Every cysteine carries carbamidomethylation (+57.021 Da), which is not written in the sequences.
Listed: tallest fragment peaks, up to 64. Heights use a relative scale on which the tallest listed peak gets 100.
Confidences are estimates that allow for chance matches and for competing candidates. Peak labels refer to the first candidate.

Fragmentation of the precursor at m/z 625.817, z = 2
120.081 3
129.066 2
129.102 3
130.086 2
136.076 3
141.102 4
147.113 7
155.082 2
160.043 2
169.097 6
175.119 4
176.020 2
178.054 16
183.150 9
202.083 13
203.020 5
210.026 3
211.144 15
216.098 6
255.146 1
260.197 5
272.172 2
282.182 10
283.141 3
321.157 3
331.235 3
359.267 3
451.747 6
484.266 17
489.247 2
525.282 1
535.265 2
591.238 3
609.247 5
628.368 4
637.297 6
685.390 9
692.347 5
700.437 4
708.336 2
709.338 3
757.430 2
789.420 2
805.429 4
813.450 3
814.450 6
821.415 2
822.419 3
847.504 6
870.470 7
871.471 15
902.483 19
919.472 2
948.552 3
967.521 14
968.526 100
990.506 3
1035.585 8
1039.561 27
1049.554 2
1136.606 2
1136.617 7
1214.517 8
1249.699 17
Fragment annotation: y1 +K (147.113), y6 (692.347), y7 +I (805.429), y8 +P (902.483), y8(2+) (451.747), y9 +F (1049.554), y9(2+) (525.282), b2 +SN (202.083), y1-H2O (129.102), y1-NH3 (130.086), a3 (321.157), imm. F (120.081)
Putative peptide: SNFPISEETVK, 0.90
Modifications: none | Calculated monoisotopic mass: 1249.6190 Da | Explained intensity: 15% | Bond coverage: 5 of 10 | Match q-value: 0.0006 | Taxon: Mus musculus | Observed mass: 1249.619 Da

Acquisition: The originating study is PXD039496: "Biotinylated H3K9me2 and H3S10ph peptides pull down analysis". Sample species: Mus musculus. Mouse spermatogonial stem cells were differentiated in vitro for 48 h by co-culture with testicular somatic cells, and lysates were used for pull-down with biotinylated histone H3 peptides. Unmodified H3, H3K9me2 and H3S10ph peptide baits (three replicates each) were compared to identify modification-specific binding proteins. Sample conditions: strain: EGFP-SSC cell line; material: spermatogonial stem cell lysate; treatment: H3S10ph peptide bait; time: 48 h differentiation co-culture; extract: biotin-streptavidin peptide pull-down, on-bead digest. The digest was prepared with trypsin. Instrument = Orbitrap Fusion Lumos. Fragment m/z values are singly charged equivalents where a charge could be assigned, and as recorded otherwise.